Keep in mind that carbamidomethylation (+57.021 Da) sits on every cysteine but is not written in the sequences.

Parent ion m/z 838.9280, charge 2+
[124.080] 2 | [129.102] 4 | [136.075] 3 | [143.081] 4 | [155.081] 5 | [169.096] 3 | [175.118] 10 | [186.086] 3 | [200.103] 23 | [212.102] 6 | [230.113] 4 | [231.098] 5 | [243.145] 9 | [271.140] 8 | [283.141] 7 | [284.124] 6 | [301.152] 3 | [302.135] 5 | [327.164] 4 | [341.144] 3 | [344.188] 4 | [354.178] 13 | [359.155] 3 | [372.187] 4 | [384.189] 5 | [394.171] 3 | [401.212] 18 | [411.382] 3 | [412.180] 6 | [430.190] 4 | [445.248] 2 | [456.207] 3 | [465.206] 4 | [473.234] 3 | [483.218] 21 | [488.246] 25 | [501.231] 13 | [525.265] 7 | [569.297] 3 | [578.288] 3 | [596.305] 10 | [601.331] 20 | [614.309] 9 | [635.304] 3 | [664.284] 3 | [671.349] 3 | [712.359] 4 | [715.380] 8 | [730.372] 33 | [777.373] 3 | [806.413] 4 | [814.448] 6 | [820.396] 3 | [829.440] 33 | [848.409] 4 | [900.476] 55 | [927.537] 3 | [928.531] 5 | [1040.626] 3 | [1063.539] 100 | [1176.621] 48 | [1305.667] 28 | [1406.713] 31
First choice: AAGATEIYAVELSPER (very strong)
Molecular formula: C73H117N19O26
Precursor mass error: -0.2 ppm
Bonds covered: 13 of 15
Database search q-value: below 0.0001
Neutral mass: 1675.841 Da
Peak identities: [(136.075, "imm(Y)"), (143.081, "b2"), (175.118, "y1"), (200.103, "b3"), (212.102, "int GAT-H2O"), (230.113, "int GAT"), (231.098, "int TE"), (243.145, "a4"), (271.140, "b4"), (284.124, "int ATE-H2O"), (301.152, "int AGAT"), (302.135, "int ATE"), (354.178, "b5-H2O"), (359.155, "int GATE"), (372.187, "b5"), (384.189, "y3-NH3"), (401.212, "y3"), (473.234, "a6"), (483.218, "b6-H2O"), (488.246, "y4"), (501.231, "b6"), (596.305, "b7-H2O"), (601.331, "y5"), (614.309, "b7"), (712.359, "y6-H2O"), (730.372, "y6"), (777.373, "b8"), (829.440, "y7"), (848.409, "b9"), (900.476, "y8"), (1063.539, "y9"), (1176.621, "y10"), (1305.667, "y11"), (1406.713, "y12")]
Likely interfering peptide: LLRAEAEGEGQQGMLLVGNVGVNR (3+, m/z 837.44): y4 445.248, y7 715.380, y8 814.448, y9 927.537, y10 1040.626

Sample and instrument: The sample material stems from Bacillus atrophaeus ATCC 9372. Sample details: strain: ATCC 9372; material: spores; extract: SDS-PAGE single band, trypsin digest. Cleavage enzyme: trypsin. The mass spectrometer was Q Exactive HF.